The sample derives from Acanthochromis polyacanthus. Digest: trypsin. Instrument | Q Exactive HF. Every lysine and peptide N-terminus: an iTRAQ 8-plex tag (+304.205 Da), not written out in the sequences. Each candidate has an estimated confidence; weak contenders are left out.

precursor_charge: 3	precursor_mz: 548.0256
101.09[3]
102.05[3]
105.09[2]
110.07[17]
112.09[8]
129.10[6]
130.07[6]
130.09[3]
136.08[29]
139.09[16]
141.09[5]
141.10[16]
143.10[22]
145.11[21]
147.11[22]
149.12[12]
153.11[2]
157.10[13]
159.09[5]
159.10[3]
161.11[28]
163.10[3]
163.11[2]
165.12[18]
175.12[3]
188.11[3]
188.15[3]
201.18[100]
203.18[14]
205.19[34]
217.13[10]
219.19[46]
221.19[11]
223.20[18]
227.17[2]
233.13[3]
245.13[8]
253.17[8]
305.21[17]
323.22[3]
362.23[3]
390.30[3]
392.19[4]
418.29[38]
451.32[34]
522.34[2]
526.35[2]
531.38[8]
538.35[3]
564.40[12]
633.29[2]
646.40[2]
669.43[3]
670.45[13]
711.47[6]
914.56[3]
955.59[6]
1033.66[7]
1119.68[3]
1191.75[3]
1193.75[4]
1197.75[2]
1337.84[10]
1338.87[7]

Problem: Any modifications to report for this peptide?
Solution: No modification to report.

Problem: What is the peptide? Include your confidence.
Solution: LIRPFFLK
Confidence: confident

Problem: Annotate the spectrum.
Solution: 112.09 = immonium R-NH3 | 305.21 = tag ion | 390.30 = a1 | 418.29 = b1 | 451.32 = y1 | 531.38 = b2 | 564.40 = y2 | 670.45 = b3-NH3 | 711.47 = y3 | 914.56 = b5-NH3 | 955.59 = y5 | 1191.75 = b7

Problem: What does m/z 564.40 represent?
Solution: That peak, m/z 564.40, is y2: the last 2 residues (LK), charge 1+.